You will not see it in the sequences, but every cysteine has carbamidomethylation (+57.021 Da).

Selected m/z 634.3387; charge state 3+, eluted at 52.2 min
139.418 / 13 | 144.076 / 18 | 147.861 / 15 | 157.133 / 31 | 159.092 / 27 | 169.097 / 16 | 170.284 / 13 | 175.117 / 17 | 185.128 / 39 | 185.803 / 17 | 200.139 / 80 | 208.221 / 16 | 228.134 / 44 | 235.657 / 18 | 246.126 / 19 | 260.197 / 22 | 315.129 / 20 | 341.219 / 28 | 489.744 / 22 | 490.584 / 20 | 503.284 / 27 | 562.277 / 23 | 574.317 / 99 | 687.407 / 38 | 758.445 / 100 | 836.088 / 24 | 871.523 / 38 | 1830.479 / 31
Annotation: [(758.45, "y7"), (574.32, "y5"), (200.14, "a2"), (228.13, "b2"), (185.13, "int(IA)"), (871.52, "y8"), (687.41, "y6"), (157.13, "int(IA-CO)"), (341.22, "b3"), (159.09, "immonium W"), (503.28, "y4"), (260.20, "y2"), (315.13, "int(ADQ)")]
Assignment: NLLSSWDDVIAIADQLK
Certainty: firm
Mods: none
Calculated monoisotopic mass: 1899.9942 Da
Share of listed intensity explained: 68%
Order taken from the database: N1-L2, S4-V9, D14-Q15, L16-K17

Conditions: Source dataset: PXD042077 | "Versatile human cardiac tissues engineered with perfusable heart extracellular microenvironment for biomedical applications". Sample organism: Sus scrofa domesticus. Sample details: material: decellularized heart extracellular matrix hydrogel. Enzymatic digestion was performed using trypsin. Spectra were acquired by HCD fragmentation; the instrument was Q Exactive HF.